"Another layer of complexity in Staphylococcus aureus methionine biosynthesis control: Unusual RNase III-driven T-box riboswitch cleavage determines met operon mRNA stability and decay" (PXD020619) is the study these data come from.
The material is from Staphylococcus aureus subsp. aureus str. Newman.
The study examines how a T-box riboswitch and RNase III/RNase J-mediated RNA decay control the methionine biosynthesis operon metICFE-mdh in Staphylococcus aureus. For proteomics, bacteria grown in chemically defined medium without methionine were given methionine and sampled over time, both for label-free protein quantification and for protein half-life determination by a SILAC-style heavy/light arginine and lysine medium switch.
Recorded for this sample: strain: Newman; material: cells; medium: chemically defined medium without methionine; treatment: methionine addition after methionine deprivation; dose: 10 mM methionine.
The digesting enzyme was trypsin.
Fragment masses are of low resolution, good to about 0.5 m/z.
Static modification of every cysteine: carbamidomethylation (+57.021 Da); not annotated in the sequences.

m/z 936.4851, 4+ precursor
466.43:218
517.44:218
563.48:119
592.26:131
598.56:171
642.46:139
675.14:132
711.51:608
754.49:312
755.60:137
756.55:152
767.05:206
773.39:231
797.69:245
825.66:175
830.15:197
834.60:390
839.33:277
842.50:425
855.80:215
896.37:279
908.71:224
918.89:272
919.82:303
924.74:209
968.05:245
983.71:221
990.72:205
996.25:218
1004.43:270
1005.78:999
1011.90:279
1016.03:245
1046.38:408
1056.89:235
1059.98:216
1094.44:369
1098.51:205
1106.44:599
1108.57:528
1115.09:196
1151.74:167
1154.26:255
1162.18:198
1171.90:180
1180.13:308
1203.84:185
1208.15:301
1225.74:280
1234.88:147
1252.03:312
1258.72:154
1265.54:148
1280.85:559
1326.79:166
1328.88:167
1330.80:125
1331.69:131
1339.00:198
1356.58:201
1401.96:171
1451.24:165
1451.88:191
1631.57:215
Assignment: RVSIDELFESYDKGELTEVFGSGTAAVISPVGTLR
Estimated probability: 0.90
Mods: none
Chemical formula: C166H264N42O56
Calculated mass: 3741.9101 Da
Precursor mass error: +0.3 ppm
Intensity explained: 25%
Protein match: Probable branched-chain-amino-acid aminotransferase (ilvE, P63512)
Residues: 279-313
Precursor neutral mass: 3741.911 Da
Order not fixed by the main ion series: R1-E18, F20-G21, G23-T24, P30-R35
Assignments: y6+ = 642.46, y8+ = 842.50, y14+ = 1328.88, y16++ = 767.05, b18++ = 1056.89, b19++ = 1106.44, b21++ = 1208.15, b22++ = 1252.03, b24++ = 1330.80, b26++ = 1401.96, b27++ = 1451.24, b27+++ = 968.05, b28+++ = 1005.78